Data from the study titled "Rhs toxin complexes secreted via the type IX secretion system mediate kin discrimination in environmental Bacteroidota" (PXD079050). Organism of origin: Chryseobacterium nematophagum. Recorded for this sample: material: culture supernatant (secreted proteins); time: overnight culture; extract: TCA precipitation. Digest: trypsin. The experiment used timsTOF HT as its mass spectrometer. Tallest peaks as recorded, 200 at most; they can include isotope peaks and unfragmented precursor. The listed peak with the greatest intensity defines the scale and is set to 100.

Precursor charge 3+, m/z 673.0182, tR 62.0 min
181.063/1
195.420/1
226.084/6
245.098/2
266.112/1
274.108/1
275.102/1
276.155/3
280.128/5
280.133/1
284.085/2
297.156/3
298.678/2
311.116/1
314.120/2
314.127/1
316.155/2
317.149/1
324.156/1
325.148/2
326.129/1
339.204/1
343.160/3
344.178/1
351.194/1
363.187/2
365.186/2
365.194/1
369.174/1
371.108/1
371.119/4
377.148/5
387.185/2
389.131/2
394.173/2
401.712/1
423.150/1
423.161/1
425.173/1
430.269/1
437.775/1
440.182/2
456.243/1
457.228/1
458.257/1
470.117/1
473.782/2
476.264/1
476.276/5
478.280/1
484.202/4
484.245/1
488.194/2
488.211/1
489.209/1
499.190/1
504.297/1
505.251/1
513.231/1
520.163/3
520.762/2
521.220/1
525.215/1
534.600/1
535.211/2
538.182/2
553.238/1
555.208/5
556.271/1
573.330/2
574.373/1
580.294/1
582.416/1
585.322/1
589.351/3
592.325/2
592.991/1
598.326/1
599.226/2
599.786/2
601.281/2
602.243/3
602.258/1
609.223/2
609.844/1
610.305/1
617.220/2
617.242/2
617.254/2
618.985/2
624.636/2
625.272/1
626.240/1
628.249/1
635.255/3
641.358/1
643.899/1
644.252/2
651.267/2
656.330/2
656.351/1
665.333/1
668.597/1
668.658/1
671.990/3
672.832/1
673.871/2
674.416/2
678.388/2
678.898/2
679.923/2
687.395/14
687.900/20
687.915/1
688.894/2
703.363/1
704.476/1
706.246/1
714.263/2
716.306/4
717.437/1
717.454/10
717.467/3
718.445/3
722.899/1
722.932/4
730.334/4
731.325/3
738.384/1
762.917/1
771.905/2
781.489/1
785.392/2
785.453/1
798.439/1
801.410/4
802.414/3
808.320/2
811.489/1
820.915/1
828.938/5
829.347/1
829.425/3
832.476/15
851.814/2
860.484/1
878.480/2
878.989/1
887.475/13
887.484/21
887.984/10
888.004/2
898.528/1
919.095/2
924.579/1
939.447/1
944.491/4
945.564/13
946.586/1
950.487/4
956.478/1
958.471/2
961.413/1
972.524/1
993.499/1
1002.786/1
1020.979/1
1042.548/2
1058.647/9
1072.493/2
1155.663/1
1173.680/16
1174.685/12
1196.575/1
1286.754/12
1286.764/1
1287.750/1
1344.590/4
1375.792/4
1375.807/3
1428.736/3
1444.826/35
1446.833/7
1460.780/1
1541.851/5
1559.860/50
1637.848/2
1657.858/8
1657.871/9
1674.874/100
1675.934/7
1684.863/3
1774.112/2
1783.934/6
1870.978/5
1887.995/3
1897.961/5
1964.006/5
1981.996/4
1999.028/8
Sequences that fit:
#1 ENVDDASLDILDKILSEK - confident
Modifications: none
Calculated monoisotopic mass: 2016.0263 Da
Cleavages seen: 16 of 17
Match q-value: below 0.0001
Residues whose order the peaks leave open: E17-K18
Annotated peaks: 1674.874 [y15] | 1559.860 [y14] | 1444.826 [y13] | 687.900 [y12 2+ M+1] | 1173.680 [y10] | 832.476 [y7] | 687.395 [y12 2+] | 887.475 [y16 2+] | 945.564 [y8] | 1286.754 [y11] | 1174.685 [y10 M+1] | 887.984 [y16 2+ M+1] | 717.454 [y6] | 1058.647 [y9] | 1657.858 [y15-NH3] | 226.084 [b2-H2O] | 1541.851 [y14-H2O] | 476.276 [y4] | 555.208 [b5-H2O] | 828.938 [y15-H2O 2+] | 1870.978 [y17-NH3] | 944.491 [y17 2+] | 829.425 [y15-NH3 2+] | 343.160 [b3] | 589.351 [y5] | 1887.995 [y17] | 276.155 [y2] | 387.185 [int DASL] | 440.182 [b4-H2O] | 363.187 [y3] | 878.480 [y16-H2O 2+] | 1072.493 [b10] | 1637.848 [b15-NH3] | 389.131 [int DDAS] | 644.252 [b6] | 714.263 [b7-NH3] | 678.388 [y12-H2O 2+] | 771.905 [y14-NH3 2+] | 325.148 [b3-H2O] | 626.240 [b6-H2O] | 1155.663 [y10-H2O] | 457.228 [int DILD] | 326.129 [b3-NH3] | 1287.750 [y11 M+1] | 458.257 [y4-H2O] | 878.989 [y16-H2O 2+ M+1]